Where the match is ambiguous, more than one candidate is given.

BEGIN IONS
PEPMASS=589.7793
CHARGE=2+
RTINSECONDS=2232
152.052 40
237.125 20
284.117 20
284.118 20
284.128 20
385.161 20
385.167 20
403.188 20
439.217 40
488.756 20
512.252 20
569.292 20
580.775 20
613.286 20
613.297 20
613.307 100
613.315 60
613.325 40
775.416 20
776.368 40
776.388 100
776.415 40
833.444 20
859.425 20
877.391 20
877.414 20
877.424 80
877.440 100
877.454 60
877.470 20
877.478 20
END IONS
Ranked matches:
1. DSVTYTEHAR (90%)
Modifications: none
Chemical formula: C49H75N15O19
Monoisotopic mass: 1177.5364 Da
Mass error: +6.5 ppm
Stretches of unproven order: D1-V3, E7-R10
Fragment ions: {"613.31": "y5", "439.22": "y7²⁺", "776.37": "y6", "284.13": "b3-H2O", "385.17": "b4-H2O", "403.19": "b4", "512.25": "y4", "580.78": "precursor-H2O²⁺", "877.41": "y7"}

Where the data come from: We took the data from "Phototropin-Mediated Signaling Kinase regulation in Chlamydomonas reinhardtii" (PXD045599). The sample material stems from Chlamydomonas reinhardtii. The protein sample was treated with trypsin for digestion. The instrument was TripleTOF 5600.